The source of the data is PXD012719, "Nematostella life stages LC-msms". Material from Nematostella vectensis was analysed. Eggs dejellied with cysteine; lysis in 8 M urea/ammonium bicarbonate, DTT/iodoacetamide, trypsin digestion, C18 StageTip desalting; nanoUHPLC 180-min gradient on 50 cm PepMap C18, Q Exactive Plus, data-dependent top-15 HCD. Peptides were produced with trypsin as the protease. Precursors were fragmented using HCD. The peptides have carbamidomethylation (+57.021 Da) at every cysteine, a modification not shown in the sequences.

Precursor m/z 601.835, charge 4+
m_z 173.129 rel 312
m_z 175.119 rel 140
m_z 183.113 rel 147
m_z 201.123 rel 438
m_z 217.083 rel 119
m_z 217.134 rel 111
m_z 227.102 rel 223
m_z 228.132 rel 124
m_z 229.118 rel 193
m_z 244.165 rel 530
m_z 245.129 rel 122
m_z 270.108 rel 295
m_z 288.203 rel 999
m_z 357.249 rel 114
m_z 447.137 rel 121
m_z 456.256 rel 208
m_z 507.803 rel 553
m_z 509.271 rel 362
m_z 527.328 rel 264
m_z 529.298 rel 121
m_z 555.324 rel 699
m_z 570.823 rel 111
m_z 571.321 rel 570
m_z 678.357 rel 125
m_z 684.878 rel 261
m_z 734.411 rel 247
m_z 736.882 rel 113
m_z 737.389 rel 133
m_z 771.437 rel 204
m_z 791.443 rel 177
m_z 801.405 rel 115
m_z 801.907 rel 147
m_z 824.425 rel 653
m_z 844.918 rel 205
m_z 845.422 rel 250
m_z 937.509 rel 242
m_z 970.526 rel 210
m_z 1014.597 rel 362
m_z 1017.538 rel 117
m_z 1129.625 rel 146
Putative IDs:
#1 ARDLVPGDIVEVAVGDKVPADIR | high
Elemental formula: C105H178N30O34 | Monoisotopic mass: 2403.3122 Da | Share of listed intensity explained: 53% | Backbone bonds with an ion: 10 of 22 | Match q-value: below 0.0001 | Protein: Calcium-transporting ATPase (NEMVEDRAFT_v1g160437, A7RM93) | Location: 142-164 | Taxon: Nematostella vectensis | Neutral mass: 2403.311 Da
Fragment assignments: y1 at 175.12; y2 at 288.20; y5 at 571.32; y9 at 970.53; y11^2+ at 570.82; y13^2+ at 684.88; y14^2+ at 734.41; b4 at 456.26; b5 at 555.32; b8 at 824.43; b9 at 937.51; a5 at 527.33; DL-CO internal at 201.12; AVG internal at 228.13; DL internal at 229.12; PGD internal at 270.11